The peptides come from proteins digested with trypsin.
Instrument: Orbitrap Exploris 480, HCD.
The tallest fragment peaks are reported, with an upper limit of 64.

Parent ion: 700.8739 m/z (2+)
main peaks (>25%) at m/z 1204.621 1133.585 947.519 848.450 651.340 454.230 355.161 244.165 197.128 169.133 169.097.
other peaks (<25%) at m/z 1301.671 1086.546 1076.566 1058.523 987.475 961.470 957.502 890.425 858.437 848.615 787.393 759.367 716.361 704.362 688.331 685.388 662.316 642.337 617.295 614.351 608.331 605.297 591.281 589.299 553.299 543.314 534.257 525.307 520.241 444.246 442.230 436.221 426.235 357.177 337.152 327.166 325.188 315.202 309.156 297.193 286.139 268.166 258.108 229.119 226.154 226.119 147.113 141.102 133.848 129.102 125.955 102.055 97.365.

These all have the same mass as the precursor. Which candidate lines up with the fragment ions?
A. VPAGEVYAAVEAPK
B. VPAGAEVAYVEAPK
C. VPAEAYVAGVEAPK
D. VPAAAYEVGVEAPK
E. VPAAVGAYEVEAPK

A. For the b and y ions, the match counts are 24 for A, 16 for B, 14 for C, 14 for D and 14 for E.

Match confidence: 0.99
Assigned peaks:
- 147.113: y1
- 244.165: y2
- 315.202: y3
- 444.246: y4
- 543.314: y5
- 614.351: y6
- 685.388: y7
- 848.450: y8
- 947.519: y9
- 1076.566: y10
- 1133.585: y11
- 1204.621: y12
- 1301.671: y13
- 651.340: y13++
- 197.128: b2
- 268.166: b3
- 325.188: b4
- 454.230: b5
- 553.299: b6
- 716.361: b7
- 787.393: b8
- 858.437: b9
- 957.502: b10
- 1086.546: b11
- 129.102: y1-H2O
- 226.154: y2-H2O
- 297.193: y3-H2O
- 426.235: y4-H2O
- 525.307: y5-H2O
- 642.337: y13-H2O++
- 436.221: b5-H2O
- 169.133: a2
- 141.102: internal PA-CO
- 169.097: internal PA
- 226.119: internal PAG
- 229.119: internal EV
- 258.108: internal AGE
- 286.139: internal GEV
- 355.161: internal PAGE
- 357.177: internal AGEV
- 617.295: internal PAGEVY
- 102.055: E immonium